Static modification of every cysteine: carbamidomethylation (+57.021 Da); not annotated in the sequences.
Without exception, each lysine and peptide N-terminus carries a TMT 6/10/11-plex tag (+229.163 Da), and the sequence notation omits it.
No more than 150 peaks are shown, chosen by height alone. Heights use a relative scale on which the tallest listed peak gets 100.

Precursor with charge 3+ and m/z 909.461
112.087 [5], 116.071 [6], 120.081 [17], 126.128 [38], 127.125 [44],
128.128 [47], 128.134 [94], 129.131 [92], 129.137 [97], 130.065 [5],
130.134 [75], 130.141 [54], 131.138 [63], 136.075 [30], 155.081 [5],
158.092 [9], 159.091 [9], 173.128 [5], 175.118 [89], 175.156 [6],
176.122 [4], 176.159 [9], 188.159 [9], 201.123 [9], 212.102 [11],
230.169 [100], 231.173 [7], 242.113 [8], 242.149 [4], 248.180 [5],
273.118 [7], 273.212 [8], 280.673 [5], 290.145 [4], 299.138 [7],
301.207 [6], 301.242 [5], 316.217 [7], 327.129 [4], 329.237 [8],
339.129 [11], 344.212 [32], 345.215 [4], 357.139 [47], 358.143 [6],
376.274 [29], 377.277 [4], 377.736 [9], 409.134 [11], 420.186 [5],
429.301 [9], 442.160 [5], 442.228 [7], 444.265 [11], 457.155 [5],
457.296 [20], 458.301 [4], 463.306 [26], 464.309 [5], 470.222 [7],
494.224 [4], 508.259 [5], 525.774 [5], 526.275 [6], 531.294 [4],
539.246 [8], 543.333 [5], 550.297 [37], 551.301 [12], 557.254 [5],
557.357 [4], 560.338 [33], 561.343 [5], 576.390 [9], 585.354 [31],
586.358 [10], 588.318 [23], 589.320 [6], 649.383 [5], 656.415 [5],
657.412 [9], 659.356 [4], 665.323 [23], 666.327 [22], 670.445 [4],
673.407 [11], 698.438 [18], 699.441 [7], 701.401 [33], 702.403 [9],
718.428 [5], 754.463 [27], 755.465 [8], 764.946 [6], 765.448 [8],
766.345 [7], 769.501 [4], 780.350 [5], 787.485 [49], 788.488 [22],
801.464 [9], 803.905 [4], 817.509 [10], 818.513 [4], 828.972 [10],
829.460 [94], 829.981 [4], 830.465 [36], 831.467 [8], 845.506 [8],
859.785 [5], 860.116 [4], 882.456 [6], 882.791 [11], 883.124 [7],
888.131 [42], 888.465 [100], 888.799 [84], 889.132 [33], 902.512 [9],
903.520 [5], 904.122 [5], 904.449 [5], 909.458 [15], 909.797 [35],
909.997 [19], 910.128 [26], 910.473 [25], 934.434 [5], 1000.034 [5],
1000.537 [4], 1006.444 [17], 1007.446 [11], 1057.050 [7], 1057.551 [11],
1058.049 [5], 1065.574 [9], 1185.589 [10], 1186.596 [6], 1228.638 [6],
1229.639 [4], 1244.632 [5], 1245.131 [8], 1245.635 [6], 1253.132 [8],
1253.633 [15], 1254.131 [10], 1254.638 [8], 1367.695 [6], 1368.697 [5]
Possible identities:
  NLQLFM(+15.99)ENKQPEDDLFDR 99%
Modifications: oxidation on M6 | Chemical formula: C114[13C]8H190N28[15N]2O38S | Calculated monoisotopic mass: 2725.3787 Da | Matched intensity: 57% | Bond coverage: 11 of 17 | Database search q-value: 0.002 | Protein: DNA topoisomerase 1 (Top1, Q04750) | Location: 552-569 | Protein's organism: Mus musculus
Interpreted peaks: [(112.09, "immonium R-NH3"), (120.08, "immonium F"), (126.13, "tag reporter"), (127.13, "tag reporter"), (128.13, "tag reporter"), (128.13, "tag reporter"), (129.13, "tag reporter"), (129.14, "tag reporter"), (130.13, "tag reporter"), (130.14, "tag reporter"), (131.14, "tag reporter"), (158.09, "y1-NH3"), (175.12, "y1"), (176.12, "y1 isotope"), (230.17, "tag ion"), (231.17, "tag ion isotope"), (273.12, "y2-NH3"), (290.15, "y2"), (316.22, "a1"), (344.21, "b1"), (345.22, "b1 isotope"), (420.19, "y3-NH3"), (429.30, "a2"), (457.16, "PEDD internal"), (457.30, "b2"), (458.30, "b2 isotope"), (550.30, "y4"), (551.30, "y4 isotope"), (557.36, "a3"), (585.35, "b3"), (586.36, "b3 isotope"), (665.32, "y5"), (670.45, "a4"), (698.44, "b4"), (699.44, "b4 isotope"), (780.35, "y6"), (817.51, "a5"), (818.51, "a5 isotope"), (845.51, "b5"), (888.13, "precursor-CH4SO+++"), (888.47, "precursor-CH4SO+++ isotope"), (888.80, "precursor-CH4SO+++ 2nd isotope"), (889.13, "precursor-CH4SO+++ 3rd isotope"), (909.46, "precursor+++"), (909.80, "precursor+++ isotope"), (910.13, "precursor+++ 2nd isotope"), (1006.44, "y8"), (1007.45, "y8 isotope")]

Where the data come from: The sample originates from Mus musculus. Conditions of this sample: material: CD4+ T cell blasts; extract: streptavidin affinity purification; mixed: p110δ-AviTag vs control pull-down, unstimulated vs TCR-stimulated. Peptides were produced with trypsin as the protease. Mass spectrometer Q Exactive Plus, fragmentation HCD.